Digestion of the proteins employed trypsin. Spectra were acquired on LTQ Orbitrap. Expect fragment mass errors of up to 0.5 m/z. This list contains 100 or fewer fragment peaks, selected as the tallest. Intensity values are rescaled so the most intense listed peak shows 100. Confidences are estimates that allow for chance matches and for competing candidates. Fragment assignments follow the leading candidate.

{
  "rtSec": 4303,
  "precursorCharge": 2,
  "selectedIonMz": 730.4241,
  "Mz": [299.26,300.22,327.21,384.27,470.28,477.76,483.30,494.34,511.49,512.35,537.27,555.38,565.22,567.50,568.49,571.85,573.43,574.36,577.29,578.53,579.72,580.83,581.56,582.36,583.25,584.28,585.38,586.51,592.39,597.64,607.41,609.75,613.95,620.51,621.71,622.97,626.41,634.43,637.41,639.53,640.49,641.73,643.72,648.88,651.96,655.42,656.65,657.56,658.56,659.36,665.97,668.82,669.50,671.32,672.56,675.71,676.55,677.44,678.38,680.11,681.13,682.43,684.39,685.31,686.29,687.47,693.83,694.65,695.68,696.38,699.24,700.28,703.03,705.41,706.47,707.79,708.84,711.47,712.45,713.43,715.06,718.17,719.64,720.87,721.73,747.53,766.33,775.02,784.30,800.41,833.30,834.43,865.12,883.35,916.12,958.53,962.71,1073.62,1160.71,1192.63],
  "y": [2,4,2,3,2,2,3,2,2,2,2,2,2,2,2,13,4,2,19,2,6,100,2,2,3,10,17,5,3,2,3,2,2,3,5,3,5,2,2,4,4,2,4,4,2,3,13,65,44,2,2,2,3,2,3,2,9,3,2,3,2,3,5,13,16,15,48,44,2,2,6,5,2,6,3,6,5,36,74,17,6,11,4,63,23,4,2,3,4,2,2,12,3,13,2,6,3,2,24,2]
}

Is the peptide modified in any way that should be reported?
Yes, it carries a heavy SILAC label on R14.

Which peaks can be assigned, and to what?
577.29: y5; 676.55: y6 +V; 747.53: y7 +A; 834.43: y8 +S; 1160.71: y12; 580.83: y12++; 300.22: b2 +LW; 626.41: b6; 784.30: b8 +SA; 883.35: b9 +V; 571.85: y12-H2O++; 766.33: b8-H2O; 470.28: a4; 685.31: a7; 677.44: y6 iso1

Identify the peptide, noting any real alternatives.
1. LWPTGASAVPLVSR[Label:13C(6)]	0.99

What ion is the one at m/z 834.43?
m/z 834.43 is due to y8, that is, the last 8 residues (SAVPLVSR), charge 1+.

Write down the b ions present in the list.
b2, b6, b8 and b9.

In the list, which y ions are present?
y5, y6, y7, y8 and y12.